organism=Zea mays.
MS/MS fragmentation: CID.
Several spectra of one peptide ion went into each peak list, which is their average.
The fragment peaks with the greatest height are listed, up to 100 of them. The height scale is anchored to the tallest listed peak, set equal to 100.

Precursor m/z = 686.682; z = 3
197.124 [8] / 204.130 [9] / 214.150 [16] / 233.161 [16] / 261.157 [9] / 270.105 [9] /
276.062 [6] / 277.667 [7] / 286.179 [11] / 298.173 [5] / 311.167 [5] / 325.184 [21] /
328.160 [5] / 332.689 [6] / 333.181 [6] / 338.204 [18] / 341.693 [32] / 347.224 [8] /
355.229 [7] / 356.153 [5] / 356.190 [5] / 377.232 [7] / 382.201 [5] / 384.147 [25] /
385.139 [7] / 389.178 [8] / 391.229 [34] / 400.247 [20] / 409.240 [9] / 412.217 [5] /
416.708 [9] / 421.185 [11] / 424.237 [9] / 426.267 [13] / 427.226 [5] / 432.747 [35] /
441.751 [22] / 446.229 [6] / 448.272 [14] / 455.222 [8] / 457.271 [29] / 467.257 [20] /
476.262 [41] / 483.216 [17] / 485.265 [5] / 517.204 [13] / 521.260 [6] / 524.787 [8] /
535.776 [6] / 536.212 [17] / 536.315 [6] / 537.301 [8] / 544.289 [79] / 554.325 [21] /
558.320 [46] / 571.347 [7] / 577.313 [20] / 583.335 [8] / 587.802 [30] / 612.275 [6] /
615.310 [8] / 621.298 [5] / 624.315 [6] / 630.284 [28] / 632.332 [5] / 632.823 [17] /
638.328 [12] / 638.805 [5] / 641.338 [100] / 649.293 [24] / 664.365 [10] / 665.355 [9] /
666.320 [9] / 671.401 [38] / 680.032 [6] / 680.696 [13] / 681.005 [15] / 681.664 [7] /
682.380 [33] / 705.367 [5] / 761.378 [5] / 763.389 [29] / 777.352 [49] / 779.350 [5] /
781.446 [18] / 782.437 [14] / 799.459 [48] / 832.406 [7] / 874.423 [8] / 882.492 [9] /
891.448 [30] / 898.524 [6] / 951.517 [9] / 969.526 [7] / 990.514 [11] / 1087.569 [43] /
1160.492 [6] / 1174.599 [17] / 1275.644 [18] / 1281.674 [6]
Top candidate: FLC(cam)DLQPGDNVQITGPVGK
Assignment confidence: 0.99
Competing matches: none close
PTMs: carbamidomethylation on C3; Matched intensity: 39%
Peak assignments:
204.130	y(2)
400.247	y(4)
457.271	y(5)
558.320	y(6)
671.401	y(7)
799.459	y(8)
898.524	y(9)
1281.674	y(13)
641.338	y(13)++
705.367	y(14)++
261.157	b(2)
421.185	b(3)
536.212	b(4)
649.293	b(5)
777.352	b(6)
1160.492	b(10)
781.446	y(8)-H2O
782.437	y(8)-NH3
391.229	y(8)-H2O++
632.332	y(13)-H2O++
632.823	y(13)-NH3++
233.161	a(2)
621.298	a(5)
681.005	precursor-NH3+++
270.105	int. PGD
311.167	int. GPVG
384.147	int. PGDN
483.216	int. PGDNV
517.204	int. C(cam)DLQ